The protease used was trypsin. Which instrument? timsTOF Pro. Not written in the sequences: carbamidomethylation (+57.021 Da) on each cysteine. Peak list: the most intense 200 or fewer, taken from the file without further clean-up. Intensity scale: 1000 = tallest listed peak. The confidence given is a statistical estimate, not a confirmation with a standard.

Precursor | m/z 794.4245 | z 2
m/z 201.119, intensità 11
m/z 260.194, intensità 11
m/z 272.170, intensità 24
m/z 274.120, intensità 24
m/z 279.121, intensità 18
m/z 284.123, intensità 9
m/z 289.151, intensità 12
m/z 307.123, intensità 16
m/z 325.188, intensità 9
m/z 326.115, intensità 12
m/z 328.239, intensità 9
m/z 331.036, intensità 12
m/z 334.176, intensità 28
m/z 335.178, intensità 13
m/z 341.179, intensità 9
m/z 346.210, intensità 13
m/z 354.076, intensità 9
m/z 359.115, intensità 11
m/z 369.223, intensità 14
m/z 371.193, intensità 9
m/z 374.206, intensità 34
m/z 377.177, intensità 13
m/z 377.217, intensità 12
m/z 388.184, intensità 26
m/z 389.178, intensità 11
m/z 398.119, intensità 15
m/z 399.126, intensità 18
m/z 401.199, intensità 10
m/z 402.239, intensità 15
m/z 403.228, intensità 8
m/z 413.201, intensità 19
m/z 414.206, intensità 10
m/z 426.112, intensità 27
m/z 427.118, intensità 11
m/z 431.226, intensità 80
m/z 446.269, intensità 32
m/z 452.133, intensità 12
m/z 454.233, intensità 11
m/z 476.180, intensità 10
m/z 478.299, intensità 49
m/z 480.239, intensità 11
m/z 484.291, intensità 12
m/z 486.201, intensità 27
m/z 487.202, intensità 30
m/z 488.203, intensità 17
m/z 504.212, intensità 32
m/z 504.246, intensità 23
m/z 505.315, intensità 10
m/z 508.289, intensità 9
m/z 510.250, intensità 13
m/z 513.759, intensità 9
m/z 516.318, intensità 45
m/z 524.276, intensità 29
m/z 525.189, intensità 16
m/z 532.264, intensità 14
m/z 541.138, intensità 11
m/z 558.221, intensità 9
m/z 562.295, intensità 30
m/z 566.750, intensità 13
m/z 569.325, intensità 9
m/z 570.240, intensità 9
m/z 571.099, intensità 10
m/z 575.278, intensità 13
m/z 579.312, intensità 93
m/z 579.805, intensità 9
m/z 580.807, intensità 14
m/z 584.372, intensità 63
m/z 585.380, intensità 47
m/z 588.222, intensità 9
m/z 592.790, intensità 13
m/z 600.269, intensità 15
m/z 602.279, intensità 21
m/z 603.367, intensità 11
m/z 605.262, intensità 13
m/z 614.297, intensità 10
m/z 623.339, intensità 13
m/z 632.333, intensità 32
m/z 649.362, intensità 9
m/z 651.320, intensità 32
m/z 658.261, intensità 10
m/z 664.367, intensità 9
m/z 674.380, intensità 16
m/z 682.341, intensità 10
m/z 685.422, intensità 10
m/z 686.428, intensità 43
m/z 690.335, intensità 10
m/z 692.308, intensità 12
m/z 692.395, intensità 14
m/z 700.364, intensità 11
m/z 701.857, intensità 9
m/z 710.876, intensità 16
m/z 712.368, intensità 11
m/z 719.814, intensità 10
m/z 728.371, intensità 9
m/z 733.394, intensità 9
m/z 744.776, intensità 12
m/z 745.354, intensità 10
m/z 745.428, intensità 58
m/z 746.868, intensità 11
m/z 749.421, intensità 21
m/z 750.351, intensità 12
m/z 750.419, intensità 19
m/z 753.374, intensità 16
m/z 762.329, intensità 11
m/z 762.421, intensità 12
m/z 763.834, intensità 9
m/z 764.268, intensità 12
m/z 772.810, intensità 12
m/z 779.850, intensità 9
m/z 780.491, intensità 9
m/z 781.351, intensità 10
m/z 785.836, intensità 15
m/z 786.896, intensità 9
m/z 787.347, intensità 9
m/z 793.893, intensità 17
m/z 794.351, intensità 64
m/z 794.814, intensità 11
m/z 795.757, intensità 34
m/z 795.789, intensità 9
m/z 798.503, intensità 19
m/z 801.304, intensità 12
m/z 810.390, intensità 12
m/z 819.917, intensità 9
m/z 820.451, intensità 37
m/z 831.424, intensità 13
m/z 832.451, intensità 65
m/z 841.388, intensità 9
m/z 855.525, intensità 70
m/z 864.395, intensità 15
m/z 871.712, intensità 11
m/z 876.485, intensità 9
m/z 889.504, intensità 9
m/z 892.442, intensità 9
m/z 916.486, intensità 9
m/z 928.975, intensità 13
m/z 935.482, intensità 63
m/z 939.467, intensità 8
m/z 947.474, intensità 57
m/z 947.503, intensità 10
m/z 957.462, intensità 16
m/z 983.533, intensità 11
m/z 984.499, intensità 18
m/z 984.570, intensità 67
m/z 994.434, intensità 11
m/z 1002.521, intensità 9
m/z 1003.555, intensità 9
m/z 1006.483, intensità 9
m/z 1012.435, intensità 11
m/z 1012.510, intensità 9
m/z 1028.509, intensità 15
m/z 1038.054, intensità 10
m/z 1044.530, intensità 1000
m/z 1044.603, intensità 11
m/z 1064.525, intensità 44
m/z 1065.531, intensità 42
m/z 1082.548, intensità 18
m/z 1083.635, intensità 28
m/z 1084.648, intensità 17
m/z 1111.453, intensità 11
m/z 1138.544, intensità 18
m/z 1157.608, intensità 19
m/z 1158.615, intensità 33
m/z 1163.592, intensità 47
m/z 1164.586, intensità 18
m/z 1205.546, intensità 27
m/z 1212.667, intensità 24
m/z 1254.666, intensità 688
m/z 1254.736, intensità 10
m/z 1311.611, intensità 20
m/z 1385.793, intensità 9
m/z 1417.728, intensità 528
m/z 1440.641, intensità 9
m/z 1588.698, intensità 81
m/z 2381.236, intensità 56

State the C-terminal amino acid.
Arginine, symbol R.

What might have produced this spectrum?
AVYPLPDSLADTAVR, high

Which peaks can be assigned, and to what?
446.27 y4
632.33 y6
745.43 y7
832.45 y8
947.47 y9
1044.53 y10
1157.61 y11
579.31 y11²⁺
1254.67 y12
1417.73 y13
334.18 b3
431.23 b4
513.76 y10-H2O²⁺
700.36 y13-H2O²⁺
374.21 internal YPL
401.20 internal LADT
413.20 internal LPDS
623.34 internal PLPDSL
335.18 b3 13C
414.21 internal LPDS 13C

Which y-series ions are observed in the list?
y4, y6, y7, y8, y9, y10, y11, y12 and y13.

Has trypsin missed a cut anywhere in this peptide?
No missed sites.

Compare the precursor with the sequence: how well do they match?
The m/z calculates to 794.4225, so the error is +2.5 ppm.

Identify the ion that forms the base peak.
For m/z 1044.530, the assignment is y10: the last 10 residues (PDSLADTAVR), charge 1+.